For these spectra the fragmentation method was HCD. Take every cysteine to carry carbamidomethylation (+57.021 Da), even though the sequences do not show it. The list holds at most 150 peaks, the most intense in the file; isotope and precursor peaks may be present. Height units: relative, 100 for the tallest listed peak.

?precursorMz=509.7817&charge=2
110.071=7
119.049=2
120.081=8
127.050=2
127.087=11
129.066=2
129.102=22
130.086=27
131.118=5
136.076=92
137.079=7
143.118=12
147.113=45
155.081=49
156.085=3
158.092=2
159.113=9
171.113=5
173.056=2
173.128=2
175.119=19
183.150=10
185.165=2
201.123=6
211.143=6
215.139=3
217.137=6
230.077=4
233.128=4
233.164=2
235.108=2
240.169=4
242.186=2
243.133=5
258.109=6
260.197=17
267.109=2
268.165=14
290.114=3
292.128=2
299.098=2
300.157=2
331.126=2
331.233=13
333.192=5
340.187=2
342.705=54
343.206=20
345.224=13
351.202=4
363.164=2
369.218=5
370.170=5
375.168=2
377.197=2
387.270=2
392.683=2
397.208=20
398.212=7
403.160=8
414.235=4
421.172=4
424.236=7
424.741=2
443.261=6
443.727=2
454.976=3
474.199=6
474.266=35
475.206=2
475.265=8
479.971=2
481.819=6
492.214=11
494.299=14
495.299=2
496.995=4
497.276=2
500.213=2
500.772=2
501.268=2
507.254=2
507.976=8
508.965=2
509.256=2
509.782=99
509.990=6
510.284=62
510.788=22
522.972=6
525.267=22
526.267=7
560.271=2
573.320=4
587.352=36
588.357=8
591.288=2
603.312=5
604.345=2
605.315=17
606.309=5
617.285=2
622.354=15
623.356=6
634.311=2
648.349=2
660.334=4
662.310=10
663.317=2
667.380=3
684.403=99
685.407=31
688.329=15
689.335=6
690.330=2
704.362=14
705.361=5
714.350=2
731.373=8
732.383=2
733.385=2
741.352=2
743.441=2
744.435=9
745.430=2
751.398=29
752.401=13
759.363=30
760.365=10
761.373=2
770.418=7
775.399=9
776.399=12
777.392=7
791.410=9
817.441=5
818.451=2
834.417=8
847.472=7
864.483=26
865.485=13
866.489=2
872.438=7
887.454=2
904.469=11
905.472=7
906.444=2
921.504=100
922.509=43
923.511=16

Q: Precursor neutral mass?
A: By the relation M = (m/z − 1.00728) × 2, M is 1017.549 Da.

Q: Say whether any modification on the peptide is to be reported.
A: No, none.

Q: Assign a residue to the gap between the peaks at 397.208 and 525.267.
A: The spacing comes out at 128.059. That corresponds to glutamine (Q), residue mass 128.059.

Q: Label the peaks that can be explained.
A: 147.113 y1 +K; 260.197 y2 +I; 331.233 y3 +A; 494.299 y4 +Y; 622.354 y5 +Q; 751.398 y6 +E; 864.483 y7 +L; 921.504 y8 +G; 155.081 b2 +PG; 268.165 b3 +L; 397.208 b4 +E; 525.267 b5 +Q; 688.329 b6 +Y; 759.363 b7 +A; 129.102 y1-H2O; 130.086 y1-NH3; 242.186 y2-H2O; 733.385 y6-H2O; 904.469 y8-NH3; 507.254 b5-H2O; 741.352 b7-H2O; 127.087 a2; 240.169 a3; 660.334 a6; 731.373 a7; 500.772 precursor-H2O(2+); 501.268 precursor-NH3(2+); 509.782 precursor(2+); 143.118 internal GL-CO; 171.113 internal GL; 215.139 internal LE-CO; 235.108 internal YA; 243.133 internal LE; 258.109 internal EQ; 292.128 internal QY; 300.157 internal GLE; 363.164 internal QYA; 403.160 internal EQY-H2O; 421.172 internal EQY; 136.076 immonium Y; 137.079 immonium Y M+1; 156.085 b2 M+1; 398.212 b4 M+1; 495.299 y4 M+1; 510.284 precursor(2+) M+1; 510.788 precursor(2+) M+2; 526.267 b5 M+1; 623.356 y5 M+1; 689.335 b6 M+1; 732.383 a7 M+1; 752.401 y6 M+1; 760.365 b7 M+1; 761.373 b7 M+2; 865.485 y7 M+1; 866.489 y7 M+2; 905.472 y8-NH3 M+1; 922.509 y8 M+1; 923.511 y8 M+2

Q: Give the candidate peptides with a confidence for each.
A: PGLEQYAIK
Conf.: 99%

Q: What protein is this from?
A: T-complex protein 1 subunit theta (CCT8, P50990), residues 431 to 439.